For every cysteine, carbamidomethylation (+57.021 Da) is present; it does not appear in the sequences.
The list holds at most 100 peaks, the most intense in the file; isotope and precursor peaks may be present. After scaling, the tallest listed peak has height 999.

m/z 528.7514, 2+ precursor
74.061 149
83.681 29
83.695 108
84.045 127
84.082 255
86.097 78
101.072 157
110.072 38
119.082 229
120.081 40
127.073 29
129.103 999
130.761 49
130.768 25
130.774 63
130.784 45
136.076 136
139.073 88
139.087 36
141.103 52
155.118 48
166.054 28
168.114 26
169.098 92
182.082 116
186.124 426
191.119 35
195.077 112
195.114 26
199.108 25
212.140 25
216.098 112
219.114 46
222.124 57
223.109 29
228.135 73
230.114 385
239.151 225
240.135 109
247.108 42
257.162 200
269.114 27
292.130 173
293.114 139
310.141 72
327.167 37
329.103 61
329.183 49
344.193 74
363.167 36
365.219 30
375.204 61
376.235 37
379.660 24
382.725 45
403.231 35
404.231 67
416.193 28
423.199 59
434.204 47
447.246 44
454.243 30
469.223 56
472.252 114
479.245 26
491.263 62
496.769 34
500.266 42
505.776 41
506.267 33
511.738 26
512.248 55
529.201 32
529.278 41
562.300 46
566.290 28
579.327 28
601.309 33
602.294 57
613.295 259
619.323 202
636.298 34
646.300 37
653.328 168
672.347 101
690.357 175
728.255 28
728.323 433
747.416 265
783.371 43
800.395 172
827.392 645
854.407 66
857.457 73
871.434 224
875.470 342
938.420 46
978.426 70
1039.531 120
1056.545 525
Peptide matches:
1) TQVDTSRSY, probability 99%
Mods: none
Elemental formula: C43H69N13O18
Monoisotopic mass: 1055.4884 Da
Matched intensity: 24%
Cleavages seen: 6 of 8
Source protein: Leucine-rich repeat neuronal protein 1 (LRRN1, Q6UXK5)
Protein positions: 705-713
Protein's organism: Homo sapiens
Observed mass: 1055.488 Da
Residues the ladder does not order: T1-Q2, S6-R7
Annotation:
74.061 a1
84.045 immonium Q-NH3
101.072 immonium Q
136.076 immonium Y
182.082 y1
230.114 b2
269.114 y2
329.183 b3
469.223 y8-H2O++
512.248 y4
613.295 y5
728.323 y6
827.392 y7
938.420 y8-NH3
Further peaks fit a co-eluting peptide: GKAFSQKQY (2+, m/z 528.78): b2 186.124, b3 257.162, y2 310.141, b4 404.231, b5 491.263, b6 619.323, y5 653.328, b7 747.416, y6 800.395, y7 871.434, b8 875.470

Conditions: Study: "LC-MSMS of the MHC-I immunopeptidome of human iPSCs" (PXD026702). Sample from Homo sapiens. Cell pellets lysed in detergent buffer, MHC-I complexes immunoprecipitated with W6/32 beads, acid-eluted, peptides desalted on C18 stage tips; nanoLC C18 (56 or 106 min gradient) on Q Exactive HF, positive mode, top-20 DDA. Sample conditions: strain: Fibro-iPSC; material: cells; treatment: interferon gamma; dose: 40 ng/mL; time: 72 hours; extract: MHC class I immunoprecipitation (W6/32). The peptides under study were measured in the absence of a protease digestion step. These spectra were measured on Q Exactive HF.